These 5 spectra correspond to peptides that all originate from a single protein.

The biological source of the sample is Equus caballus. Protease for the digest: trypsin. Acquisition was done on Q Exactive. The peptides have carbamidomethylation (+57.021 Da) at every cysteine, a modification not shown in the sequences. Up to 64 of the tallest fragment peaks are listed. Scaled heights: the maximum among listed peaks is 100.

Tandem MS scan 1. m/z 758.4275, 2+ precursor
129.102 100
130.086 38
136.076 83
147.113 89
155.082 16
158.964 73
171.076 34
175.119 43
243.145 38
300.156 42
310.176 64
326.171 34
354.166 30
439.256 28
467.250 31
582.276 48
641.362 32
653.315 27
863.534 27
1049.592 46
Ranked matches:
1) (-17.03)-QEIIDAINKVVYK - 99%
Interpreted peaks:
- y1-H2O, 129.102
- y1-NH3, 130.086
- immonium Y, 136.076
- y1, 147.113
- internal NK, 243.145
- internal IDA, 300.156
- y2, 310.176
- a3, 326.171
- b3, 354.166
- a4, 439.256
- b4, 467.250
- b5, 582.276
- b6, 653.315
- y7, 863.534
- y9, 1049.592

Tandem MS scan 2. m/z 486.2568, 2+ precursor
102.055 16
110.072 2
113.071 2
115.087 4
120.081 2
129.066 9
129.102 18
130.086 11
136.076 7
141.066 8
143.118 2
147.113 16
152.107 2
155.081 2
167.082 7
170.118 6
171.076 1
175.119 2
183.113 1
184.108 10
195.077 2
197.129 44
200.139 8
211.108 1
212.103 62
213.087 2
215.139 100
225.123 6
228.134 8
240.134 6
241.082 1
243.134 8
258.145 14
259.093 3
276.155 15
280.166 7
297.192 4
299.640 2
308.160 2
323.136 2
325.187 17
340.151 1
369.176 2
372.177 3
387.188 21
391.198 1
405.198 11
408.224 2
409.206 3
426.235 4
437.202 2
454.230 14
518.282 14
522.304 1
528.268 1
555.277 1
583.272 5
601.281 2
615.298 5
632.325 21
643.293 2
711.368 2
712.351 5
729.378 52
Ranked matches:
1) ELPNIEEK - 99%
Interpreted peaks:
- a1, 102.055
- y1-H2O, 129.102
- y1-NH3, 130.086
- y1, 147.113
- internal PN-CO, 184.108
- internal NI-CO, 200.139
- internal PN, 212.103
- a2, 215.139
- b2-H2O, 225.123
- internal NI, 228.134
- internal EE-H2O, 241.082
- b2, 243.134
- y2-H2O, 258.145
- internal EE, 259.093
- y2, 276.155
- internal LPN, 325.187
- internal IEE, 372.177
- y3-H2O, 387.188
- y3, 405.198
- a4, 426.235
- b4-NH3, 437.202
- b4, 454.230
- y4, 518.282
- internal PNIEE, 583.272
- y5-NH3, 615.298
- y5, 632.325
- y6-H2O, 711.368
- y6-NH3, 712.351
- y6, 729.378

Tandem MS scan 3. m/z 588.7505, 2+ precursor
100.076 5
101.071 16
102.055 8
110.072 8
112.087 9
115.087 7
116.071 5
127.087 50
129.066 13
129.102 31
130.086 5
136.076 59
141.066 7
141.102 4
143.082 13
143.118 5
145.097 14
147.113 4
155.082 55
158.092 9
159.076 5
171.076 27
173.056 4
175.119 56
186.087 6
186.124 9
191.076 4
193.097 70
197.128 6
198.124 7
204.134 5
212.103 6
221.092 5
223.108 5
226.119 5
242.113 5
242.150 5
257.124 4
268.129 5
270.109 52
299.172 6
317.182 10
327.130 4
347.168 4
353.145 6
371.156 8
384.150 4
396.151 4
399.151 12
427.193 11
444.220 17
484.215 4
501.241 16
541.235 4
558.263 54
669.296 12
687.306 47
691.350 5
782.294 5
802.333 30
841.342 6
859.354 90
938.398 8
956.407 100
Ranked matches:
1) GYPGDEGGPGDR - 99%
Interpreted peaks:
- immonium E, 102.055
- immonium R-NH3, 112.087
- internal PG-CO, 127.087
- immonium Y, 136.076
- internal PG, 155.082
- y1-NH3, 158.092
- internal GD, 173.056
- y1, 175.119
- a2, 193.097
- internal GGP, 212.103
- b2, 221.092
- internal PGD, 270.109
- internal GPGD, 327.130
- y3, 347.168
- internal PGDE, 399.151
- y4-NH3, 427.193
- y4, 444.220
- y5-NH3, 484.215
- y5, 501.241
- y6-NH3, 541.235
- y6, 558.263
- y7-H2O, 669.296
- y7, 687.306
- y8, 802.333
- y9-H2O, 841.342
- y9, 859.354
- y10-H2O, 938.398
- y10, 956.407

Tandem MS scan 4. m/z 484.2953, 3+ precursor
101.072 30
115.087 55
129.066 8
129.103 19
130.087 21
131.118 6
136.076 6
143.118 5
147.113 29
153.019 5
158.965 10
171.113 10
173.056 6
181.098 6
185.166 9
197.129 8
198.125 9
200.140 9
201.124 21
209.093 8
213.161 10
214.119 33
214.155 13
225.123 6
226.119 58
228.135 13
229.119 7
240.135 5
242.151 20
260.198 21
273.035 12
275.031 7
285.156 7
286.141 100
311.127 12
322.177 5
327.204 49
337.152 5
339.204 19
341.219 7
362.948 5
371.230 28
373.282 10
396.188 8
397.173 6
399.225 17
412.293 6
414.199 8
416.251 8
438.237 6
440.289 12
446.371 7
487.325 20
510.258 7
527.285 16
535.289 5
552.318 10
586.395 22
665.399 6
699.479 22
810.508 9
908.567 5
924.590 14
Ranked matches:
1) IGDLQPQIVNLLK - 99%
Interpreted peaks:
- immonium Q, 101.072
- y1-H2O, 129.103
- y1-NH3, 130.087
- a2, 143.118
- y1, 147.113
- b2, 171.113
- y2, 260.198
- b3, 286.141
- internal IVN, 327.204
- internal LQP, 339.204
- internal QIV, 341.219
- a4, 371.230
- y3, 373.282
- b4, 399.225
- internal GDLQ, 414.199
- internal IVNL, 440.289
- y4, 487.325
- b5-NH3, 510.258
- b5, 527.285
- internal PQIVN, 552.318
- y5, 586.395
- internal PQIVNL, 665.399
- y6, 699.479
- y7-NH3, 810.508
- y8, 924.590

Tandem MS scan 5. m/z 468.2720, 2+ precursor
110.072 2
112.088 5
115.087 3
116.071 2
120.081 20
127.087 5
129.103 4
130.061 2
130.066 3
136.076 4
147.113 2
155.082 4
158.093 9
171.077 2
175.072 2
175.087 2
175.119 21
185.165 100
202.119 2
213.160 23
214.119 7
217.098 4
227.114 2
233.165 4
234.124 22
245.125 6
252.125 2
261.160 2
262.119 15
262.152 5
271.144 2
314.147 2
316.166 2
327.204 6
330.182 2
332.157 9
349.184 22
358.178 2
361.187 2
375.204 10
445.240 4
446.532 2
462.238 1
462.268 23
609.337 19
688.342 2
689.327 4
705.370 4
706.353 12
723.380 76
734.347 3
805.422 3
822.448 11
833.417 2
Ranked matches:
1) LVNFLSSR - 99%
Interpreted peaks:
- immonium R-NH3, 112.088
- immonium F, 120.081
- y1-NH3, 158.093
- internal SS, 175.072
- y1, 175.119
- a2, 185.165
- b2, 213.160
- internal VN, 214.119
- internal FL-CO, 233.165
- internal NF-CO, 234.124
- y2-NH3, 245.125
- internal FL, 261.160
- internal NF, 262.119
- y2, 262.152
- b3, 327.204
- y3-NH3, 332.157
- y3, 349.184
- internal VNF, 361.187
- internal NFL, 375.204
- y4-NH3, 445.240
- internal NFLS, 462.238
- y4, 462.268
- y5, 609.337
- y6-H2O, 705.370
- y6-NH3, 706.353
- y6, 723.380
- y7-NH3, 805.422
- y7, 822.448

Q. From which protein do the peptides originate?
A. Collagen alpha-3(VI) chain (COL6A3, A0A5F5PTP6).